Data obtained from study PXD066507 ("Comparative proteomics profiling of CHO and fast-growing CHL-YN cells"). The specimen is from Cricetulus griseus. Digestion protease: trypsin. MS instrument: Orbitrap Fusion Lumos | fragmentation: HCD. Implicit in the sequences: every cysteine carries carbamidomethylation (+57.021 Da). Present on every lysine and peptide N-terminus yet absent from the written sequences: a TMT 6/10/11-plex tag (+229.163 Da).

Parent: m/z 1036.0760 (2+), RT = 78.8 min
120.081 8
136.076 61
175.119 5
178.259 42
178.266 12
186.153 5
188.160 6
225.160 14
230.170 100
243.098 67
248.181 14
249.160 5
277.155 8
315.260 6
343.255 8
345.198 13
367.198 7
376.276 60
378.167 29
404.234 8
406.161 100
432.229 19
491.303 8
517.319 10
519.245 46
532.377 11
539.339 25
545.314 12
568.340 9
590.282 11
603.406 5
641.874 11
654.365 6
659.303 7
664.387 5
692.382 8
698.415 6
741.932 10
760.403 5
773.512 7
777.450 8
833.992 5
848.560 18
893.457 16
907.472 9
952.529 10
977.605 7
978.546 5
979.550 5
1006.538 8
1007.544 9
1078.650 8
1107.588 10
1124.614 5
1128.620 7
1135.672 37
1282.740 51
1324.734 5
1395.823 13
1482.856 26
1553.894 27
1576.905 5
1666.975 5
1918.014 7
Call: DSIFSNLIGQLDYK [confident]
Modified residues: only the fixed ones; Error: -1.4 ppm; Intensity explained: 35%; Bonds covered: 10 of 13; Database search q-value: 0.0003; From protein: Trifunctional enzyme subunit alpha, mitochondrial (Hadha, G3GXQ3); Location: 423-436; Species: Cricetulus griseus
Matched peaks:
120.081 8 immonium F
136.076 61 immonium Y
175.119 5 none
178.259 42 none
178.266 12 none
186.153 5 none
188.160 6 none
225.160 14 none
230.170 100 tag ion
243.098 67 none
248.181 14 none
249.160 5 none
277.155 8 none
315.260 6 none
343.255 8 none
345.198 13 b1
367.198 7 none
376.276 60 y1
378.167 29 none
404.234 8 a2
406.161 100 none
432.229 19 b2
491.303 8 none
517.319 10 a3
519.245 46 none
532.377 11 none
539.339 25 y2
545.314 12 b3
568.340 9 none
590.282 11 none
603.406 5 none
641.874 11 none
654.365 6 y3
659.303 7 none
664.387 5 a4
692.382 8 b4
698.415 6 none
741.932 10 none
760.403 5 none
773.512 7 none
777.450 8 none
833.992 5 none
848.560 18 none
893.457 16 b6
907.472 9 none
952.529 10 y6
977.605 7 none
978.546 5 a7
979.550 5 a7 13C
1006.538 8 b7
1007.544 9 b7 13C
1078.650 8 none
1107.588 10 none
1124.614 5 none
1128.620 7 none
1135.672 37 none
1282.740 51 none
1324.734 5 none
1395.823 13 none
1482.856 26 none
1553.894 27 none
1576.905 5 none
1666.975 5 none
1918.014 7 none